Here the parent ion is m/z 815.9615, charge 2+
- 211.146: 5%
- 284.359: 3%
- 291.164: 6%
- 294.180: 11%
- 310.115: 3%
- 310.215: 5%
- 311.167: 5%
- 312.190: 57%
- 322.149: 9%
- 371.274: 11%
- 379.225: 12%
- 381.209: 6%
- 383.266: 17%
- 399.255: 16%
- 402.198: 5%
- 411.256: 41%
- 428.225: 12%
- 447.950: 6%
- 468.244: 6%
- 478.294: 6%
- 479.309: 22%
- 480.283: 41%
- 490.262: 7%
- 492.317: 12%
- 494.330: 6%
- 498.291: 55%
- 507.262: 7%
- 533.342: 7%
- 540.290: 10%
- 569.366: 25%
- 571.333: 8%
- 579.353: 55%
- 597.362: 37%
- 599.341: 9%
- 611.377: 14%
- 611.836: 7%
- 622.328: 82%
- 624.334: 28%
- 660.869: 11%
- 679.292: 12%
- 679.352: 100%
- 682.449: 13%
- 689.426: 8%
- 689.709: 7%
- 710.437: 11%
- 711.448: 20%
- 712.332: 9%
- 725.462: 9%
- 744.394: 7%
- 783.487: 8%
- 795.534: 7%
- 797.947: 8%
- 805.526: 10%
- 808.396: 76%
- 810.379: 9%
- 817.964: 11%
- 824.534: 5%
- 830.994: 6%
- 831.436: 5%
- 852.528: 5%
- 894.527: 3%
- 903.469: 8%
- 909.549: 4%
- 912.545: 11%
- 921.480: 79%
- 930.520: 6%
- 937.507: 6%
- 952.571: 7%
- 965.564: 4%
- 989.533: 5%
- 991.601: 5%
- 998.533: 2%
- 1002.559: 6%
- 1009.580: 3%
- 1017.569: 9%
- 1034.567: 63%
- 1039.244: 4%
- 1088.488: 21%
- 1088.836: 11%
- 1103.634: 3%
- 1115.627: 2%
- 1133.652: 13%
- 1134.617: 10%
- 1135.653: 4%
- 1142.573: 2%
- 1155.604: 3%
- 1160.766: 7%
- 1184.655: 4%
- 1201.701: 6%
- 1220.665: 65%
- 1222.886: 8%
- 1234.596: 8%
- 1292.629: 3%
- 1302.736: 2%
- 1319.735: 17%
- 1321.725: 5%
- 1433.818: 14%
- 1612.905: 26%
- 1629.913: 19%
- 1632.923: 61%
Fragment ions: [(211.146, "int PL"), (291.164, "y3"), (294.180, "b3-H2O"), (312.190, "b3"), (322.149, "int PHS"), (383.266, "a4"), (411.256, "b4"), (428.225, "y4"), (480.283, "b5-H2O"), (498.291, "b5"), (507.262, "y5-H2O"), (569.366, "a6"), (579.353, "b6-H2O"), (597.362, "b6"), (622.328, "y6"), (679.352, "y7"), (682.449, "a7"), (710.437, "b7"), (805.526, "b8-H2O"), (808.396, "y8"), (903.469, "y9-H2O"), (921.480, "y9"), (952.571, "b9"), (1009.580, "b10"), (1034.567, "y10"), (1115.627, "y11-H2O"), (1220.665, "y12"), (1319.735, "y13")]
Sequence: TPLVSVLLEGPPHSGK [0.99]
Modified residues: none | Formula: C74H123N19O22 | Monoisotopic mass: 1629.9090 Da | Share of listed intensity explained: 58% | Protein: Vesicle-fusing ATPase (NSF, P46459) | Precursor neutral mass: 1629.908 Da

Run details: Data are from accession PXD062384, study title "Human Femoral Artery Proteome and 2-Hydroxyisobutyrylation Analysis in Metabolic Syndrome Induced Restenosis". The sample analysed here came from Homo sapiens. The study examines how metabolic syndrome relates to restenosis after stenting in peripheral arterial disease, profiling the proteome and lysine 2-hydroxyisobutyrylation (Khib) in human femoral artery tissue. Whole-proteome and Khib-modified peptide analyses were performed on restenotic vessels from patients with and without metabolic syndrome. Digestion of the proteins employed trypsin. Analysis was carried out on timsTOF Pro. Fragments with a clear isotope pattern were recalculated as singly charged ions.